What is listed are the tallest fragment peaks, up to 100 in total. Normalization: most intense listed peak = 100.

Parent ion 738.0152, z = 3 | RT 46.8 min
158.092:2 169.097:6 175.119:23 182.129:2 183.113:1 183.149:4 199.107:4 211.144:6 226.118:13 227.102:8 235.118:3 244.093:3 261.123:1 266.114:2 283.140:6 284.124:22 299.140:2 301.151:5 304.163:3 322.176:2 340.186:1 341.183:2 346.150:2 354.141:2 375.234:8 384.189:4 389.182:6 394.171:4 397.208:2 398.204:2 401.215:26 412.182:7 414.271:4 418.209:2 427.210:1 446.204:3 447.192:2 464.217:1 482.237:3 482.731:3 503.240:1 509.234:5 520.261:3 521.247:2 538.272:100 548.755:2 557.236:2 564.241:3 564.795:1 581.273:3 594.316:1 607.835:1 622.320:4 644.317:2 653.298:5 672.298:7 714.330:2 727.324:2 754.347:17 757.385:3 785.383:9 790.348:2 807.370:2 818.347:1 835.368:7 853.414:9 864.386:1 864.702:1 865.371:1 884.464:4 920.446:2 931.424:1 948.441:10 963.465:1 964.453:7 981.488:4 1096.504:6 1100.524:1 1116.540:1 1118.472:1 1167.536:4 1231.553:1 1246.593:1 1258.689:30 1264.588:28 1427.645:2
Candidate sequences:
- LPEGPQYYPADQVTDHPER | 99%
Formula: C98H142N26O33
Calculated mass: 2211.0233 Da
Precursor mass error: +0.2 ppm
Backbone bonds with an ion: 16 of 18
Source protein: GTPase Era (era, A0A0B6AFU5)
Protein positions: 172-190
Organism: Priestia megaterium
Annotation: y1-NH3+ at 158.09, int. PA at 169.10, y1+ at 175.12, a2+ at 183.15, int. PE-CO at 199.11, b2+ at 211.14, int. PQ at 226.12, int. PE at 227.10, int. HP at 235.12, int. DQ at 244.09, y4-NH3++ at 261.12, int. PEG-H2O at 266.11, int. GPQ at 283.14, int. PEG at 284.12, y2+ at 304.16, b3-H2O+ at 322.18, b3+ at 340.19, int. TDH at 354.14, y3-NH3+ at 384.19, int. PQY at 389.18, b4+ at 397.21, y3+ at 401.22, int. EGPQ at 412.18, y7-H2O++ at 418.21, y7++ at 427.21, int. GPQY at 446.20, y8-H2O++ at 482.24, y8-NH3++ at 482.73, int. PEGPQ at 509.23, y4-H2O+ at 520.26, y4-NH3+ at 521.25, y4+ at 538.27, y9++ at 548.76, b6+ at 622.32, y5+ at 653.30, int. PEGPQY at 672.30, y12++ at 714.33, y6+ at 754.35, a7+ at 757.39, b7+ at 785.38, y7+ at 853.41, a8+ at 920.45, b8-NH3+ at 931.42, b8+ at 948.44, y8-H2O+ at 963.47, y8-NH3+ at 964.45, y9+ at 1096.50, b10+ at 1116.54, y10+ at 1167.54, b11+ at 1231.55, y11+ at 1264.59, y12+ at 1427.65

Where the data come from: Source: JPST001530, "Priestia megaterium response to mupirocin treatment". Sample: Priestia megaterium NBRC 15308 = ATCC 14581. Recorded for this sample: strain: NBRC 15308 (ATCC 14581). Digestion was done with trypsin. Mass spectrometer used: Q Exactive.